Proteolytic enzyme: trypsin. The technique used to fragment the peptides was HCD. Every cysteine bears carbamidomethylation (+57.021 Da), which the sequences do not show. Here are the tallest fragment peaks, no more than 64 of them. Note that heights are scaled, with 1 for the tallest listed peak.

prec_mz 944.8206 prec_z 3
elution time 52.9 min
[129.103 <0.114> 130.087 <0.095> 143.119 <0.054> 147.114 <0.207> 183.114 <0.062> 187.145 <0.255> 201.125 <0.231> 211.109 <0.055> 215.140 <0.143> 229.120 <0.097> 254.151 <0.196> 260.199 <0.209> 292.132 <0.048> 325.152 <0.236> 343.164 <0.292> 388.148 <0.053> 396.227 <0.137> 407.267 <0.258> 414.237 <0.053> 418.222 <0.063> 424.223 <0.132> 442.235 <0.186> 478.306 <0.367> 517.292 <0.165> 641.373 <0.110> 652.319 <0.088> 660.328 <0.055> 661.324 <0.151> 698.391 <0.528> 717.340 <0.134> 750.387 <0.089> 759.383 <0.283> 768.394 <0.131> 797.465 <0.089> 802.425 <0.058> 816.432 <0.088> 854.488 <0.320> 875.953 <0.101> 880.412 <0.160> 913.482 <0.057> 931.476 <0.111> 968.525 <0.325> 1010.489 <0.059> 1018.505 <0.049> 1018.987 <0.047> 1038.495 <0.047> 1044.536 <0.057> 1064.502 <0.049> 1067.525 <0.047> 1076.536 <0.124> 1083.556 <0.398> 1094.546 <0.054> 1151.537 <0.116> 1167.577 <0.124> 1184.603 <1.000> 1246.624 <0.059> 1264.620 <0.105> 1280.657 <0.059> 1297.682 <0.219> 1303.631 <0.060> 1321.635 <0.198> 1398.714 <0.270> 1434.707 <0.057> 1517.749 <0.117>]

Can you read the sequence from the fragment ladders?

Precursor m/z 944.8206 at 3+ works out to 2831.440 Da neutral mass.

Starting from water plus a proton (19.018), the y series reads from the C-terminus:
y1 147.114: +128.096 = K
y2 260.199: +113.085 = L/I
y3 407.267: +147.068 = F
y4 478.306: +71.039 = A
y5 641.373: +163.067 = Y
y6 698.391: +57.018 = G
y7 797.465: +99.074 = V
y8 854.488: +57.023 = G
y9 968.525: +114.037 = N
y10 1083.556: +115.031 = D
y11 1184.603: +101.047 = T
y12 1297.682: +113.079 = L/I
y13 1398.714: +101.032 = T
Gap from the last y ion to MH+: 1433.73 = a stretch of undetermined residues

b-ion series, N-terminus onward, starting at 1.007 (a proton):
b2 229.120: +228.113 = a gap that fits D + L/I, or E + V, or M + P (order open)
b3 343.164: +114.044 = N
b4 442.235: +99.071 = V
b 1064.502: +622.267 = a stretch of undetermined residues
b 1151.537: +87.035 = S
b 1264.620: +113.083 = L/I
b 1321.635: +57.015 = G
b 1434.707: +113.072 = L/I

Partial sequence: {228.113}NV{622.267}SLGLTLTDNGVGYAFLK. L stands for leucine or isoleucine, which have the same mass.

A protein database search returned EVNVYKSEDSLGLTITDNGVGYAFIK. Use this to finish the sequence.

228.113: EV, 228.111 by calculation
622.267: YKSED, 622.260 by calculation
Calculated mass 2831.423 Da; observed 2831.440 Da.

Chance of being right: 0.99
Fragment annotation: 147.11: y1 | 260.20: y2 | 407.27: y3 | 478.31: y4 | 641.37: y5 | 698.39: y6 | 797.47: y7 | 854.49: y8 | 968.53: y9 | 1083.56: y10 | 1184.60: y11 | 1297.68: y12 | 1398.71: y13 | 229.12: b2 | 343.16: b3 | 442.24: b4 | 1064.50: b9 | 1151.54: b10 | 1264.62: b11 | 1321.64: b12 | 661.32: b12^2 | 1434.71: b13 | 768.39: b14^2 | 1018.51: b19^2 | 129.10: y1-18 | 130.09: y1-17 | 1167.58: y11-17 | 1280.66: y12-17 | 211.11: b2-18 | 325.15: b3-18 | 424.22: b4-18 | 802.43: b7-18 | 931.48: b8-18 | 1246.62: b11-18 | 1303.63: b12-18 | 652.32: b12-18^2 | 1517.75: b14-18 | 759.38: b14-18^2 | 816.43: b15-17^2 | 201.13: a2 | 414.24: a4 | 187.15: int. LT-28 | 215.14: int. LT | 292.13: int. GYA | 388.15: int. TDNG